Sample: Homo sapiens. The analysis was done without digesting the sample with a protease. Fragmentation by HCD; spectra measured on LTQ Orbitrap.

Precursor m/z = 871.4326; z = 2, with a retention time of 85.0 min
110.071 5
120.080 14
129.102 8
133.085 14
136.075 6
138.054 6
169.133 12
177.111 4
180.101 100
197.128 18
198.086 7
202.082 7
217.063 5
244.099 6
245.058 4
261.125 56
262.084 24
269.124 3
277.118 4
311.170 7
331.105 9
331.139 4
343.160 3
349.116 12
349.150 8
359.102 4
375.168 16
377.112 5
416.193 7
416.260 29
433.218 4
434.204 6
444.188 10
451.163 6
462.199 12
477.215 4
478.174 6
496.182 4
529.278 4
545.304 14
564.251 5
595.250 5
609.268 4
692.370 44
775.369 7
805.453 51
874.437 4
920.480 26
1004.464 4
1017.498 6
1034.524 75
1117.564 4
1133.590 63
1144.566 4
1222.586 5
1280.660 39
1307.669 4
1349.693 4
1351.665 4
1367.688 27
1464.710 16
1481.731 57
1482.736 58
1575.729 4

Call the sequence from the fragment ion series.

The precursor has m/z 871.4326 and charge 2+, which gives a neutral mass of 1740.851 Da.

y series, read from the C-terminus, beginning at water plus a proton (19.018):
y(n) 416.260: +397.242 = an unassigned stretch
y(n) 545.304: +129.044 = E
y(n) 692.370: +147.066 = F
y(n) 805.453: +113.083 = L/I
y(n) 920.480: +115.027 = D
y(n) 1034.524: +114.044 = N
y(n) 1133.590: +99.066 = V
y(n) 1280.660: +147.070 = F
y(n) 1367.688: +87.028 = S
y(n) 1481.731: +114.043 = N
Interval from the last y ion to the full peptide (MH+): 260.13 = a gap that could be L/I + M(+15.99), or P + Y

b ions: N-terminus first, starting mass one proton (1.007):
b2 261.125: +260.118 = a gap that could be L/I + M(+15.99), or P + Y
b3 375.168: +114.043 = N
b4 462.199: +87.031 = S
b5 609.268: +147.069 = F

What the steps support is {260.118}NSFVNDLFE{397.242}; they leave the rest open. I and L are not distinguished.

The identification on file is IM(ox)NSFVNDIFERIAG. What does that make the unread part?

- IM(ox): calculated 260.119, observed 260.118
- RIAG: calculated 397.244, observed 397.242
Calculated mass 1740.851 Da; observed 1740.851 Da.

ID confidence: high
Peak assignments: y9 = 1034.524; y10 = 1133.590; y13 iso1 = 1482.736; y13 = 1481.731; b2 = 261.125; y7 = 805.453; y6 = 692.370; y11 = 1280.660; y4 = 416.260; y12 = 1367.688; y8 = 920.480; internal-M(ox)N = 262.084; b2-CH4SO = 197.128; b3 = 375.168; imm. F = 120.080; y5 = 545.304; internal-M(ox)NS = 349.116; b4 = 462.199; b4-H2O = 444.188; internal-M(ox)NS-H2O = 331.105; internal-NSF = 349.150; b3-CH4SO = 311.170; internal-NS = 202.082; y9-NH3 = 1017.498; a4 = 434.204; internal-FER = 433.218; internal-NSF-H2O = 331.139; b5 = 609.268; internal-FE = 277.118; internal-M(ox)NSF = 496.182; internal-NDI = 343.160